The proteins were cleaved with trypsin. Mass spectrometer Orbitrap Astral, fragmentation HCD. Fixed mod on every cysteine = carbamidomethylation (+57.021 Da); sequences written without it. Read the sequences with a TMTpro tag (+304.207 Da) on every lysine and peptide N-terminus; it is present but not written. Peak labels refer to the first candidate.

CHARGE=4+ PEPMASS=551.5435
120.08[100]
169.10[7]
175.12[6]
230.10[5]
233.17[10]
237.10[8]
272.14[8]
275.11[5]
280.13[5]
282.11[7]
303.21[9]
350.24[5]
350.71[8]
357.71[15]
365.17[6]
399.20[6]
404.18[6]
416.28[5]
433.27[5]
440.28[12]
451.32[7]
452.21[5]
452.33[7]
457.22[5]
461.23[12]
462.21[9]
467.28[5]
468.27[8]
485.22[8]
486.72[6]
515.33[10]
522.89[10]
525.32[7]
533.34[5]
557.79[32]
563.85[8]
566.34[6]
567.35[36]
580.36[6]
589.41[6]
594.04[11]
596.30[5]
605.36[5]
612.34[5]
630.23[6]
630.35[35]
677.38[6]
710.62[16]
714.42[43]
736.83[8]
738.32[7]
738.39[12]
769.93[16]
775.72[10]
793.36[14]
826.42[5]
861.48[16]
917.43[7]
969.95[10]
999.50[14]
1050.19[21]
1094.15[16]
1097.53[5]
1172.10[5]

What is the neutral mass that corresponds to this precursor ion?
Mass (neutral) 2202.145 Da, computed as (m/z − 1.00728) × 4.

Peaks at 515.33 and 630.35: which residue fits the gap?
The separation is 115.02, consistent with aspartate (D) at residue mass 115.03.

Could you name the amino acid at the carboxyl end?
Arginine (R)

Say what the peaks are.
y1 at 175.12, y4 at 515.33, y5 at 630.35, y9^2 at 557.79, b1 at 468.27, b2 at 567.35, b3 at 714.42, b4 at 861.48, y2-NH3 at 272.14, y5-H2O at 612.34, y8-H2O at 999.50, y9-NH3 at 1097.53, a1 at 440.28, internal PCNL at 485.22, imm(F) at 120.08

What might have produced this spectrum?
YVFFLDPCNLDLINR (prob. 99%)

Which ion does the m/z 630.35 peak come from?
m/z 630.35: y5, the last 5 residues (DLINR), charge 1+.

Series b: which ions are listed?
b1, b2, b3 and b4.

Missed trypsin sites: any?
Missed sites: 0.

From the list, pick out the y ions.
y1, y4, y5 and y9.